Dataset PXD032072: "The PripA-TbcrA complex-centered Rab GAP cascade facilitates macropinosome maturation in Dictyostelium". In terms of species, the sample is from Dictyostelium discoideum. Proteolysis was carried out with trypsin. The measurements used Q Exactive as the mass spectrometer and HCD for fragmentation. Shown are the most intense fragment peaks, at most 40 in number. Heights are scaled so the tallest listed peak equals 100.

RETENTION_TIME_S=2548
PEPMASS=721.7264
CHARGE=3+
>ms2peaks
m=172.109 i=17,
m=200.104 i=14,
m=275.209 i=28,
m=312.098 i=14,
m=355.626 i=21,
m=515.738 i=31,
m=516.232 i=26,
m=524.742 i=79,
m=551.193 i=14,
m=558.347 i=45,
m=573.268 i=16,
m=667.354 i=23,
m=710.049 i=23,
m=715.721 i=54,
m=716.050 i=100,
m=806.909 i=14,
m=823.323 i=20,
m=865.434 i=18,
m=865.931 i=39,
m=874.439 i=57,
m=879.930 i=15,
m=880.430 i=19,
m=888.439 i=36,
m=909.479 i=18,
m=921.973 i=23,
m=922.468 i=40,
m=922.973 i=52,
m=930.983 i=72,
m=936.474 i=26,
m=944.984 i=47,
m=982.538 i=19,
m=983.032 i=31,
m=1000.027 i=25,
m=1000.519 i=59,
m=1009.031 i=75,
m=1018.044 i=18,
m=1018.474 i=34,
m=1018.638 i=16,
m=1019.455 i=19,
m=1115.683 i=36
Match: QASQQELPKPPILSGYLKK, carrying a calcium ion in place of two protons (+37.947 Da) at an undetermined site (90%)
Source protein: PH domain-containing protein DDB_G0275795 (DDB_G0275795, Q1ZXL0)
Protein positions: 115-133
Measured neutral mass: 2162.157 Da
What each peak is:
* 716.050 = p-17^3
* 524.742 = b9^2
* 1009.031 = b18^2
* 1000.519 = b18-17^2
* 715.721 = p-18^3
* 944.984 = b17^2
* 558.347 = y10^2
* 1115.683 = y10
* 888.439 = b16^2
* 515.738 = b9-18^2
* 983.032 = y17^2 13C
* 275.209 = y2
* 936.474 = b17-17^2
* 516.232 = b9-17^2
* 1000.027 = b18-18^2
* 823.323 = b7
* 880.430 = b16-17^2 13C
* 982.538 = y17^2
* 1018.044 = y18^2
* 172.109 = a2
* 1018.638 = y9
* 573.268 = b10^2
* 879.930 = b16-17^2
* 806.909 = b15^2
* 200.104 = b2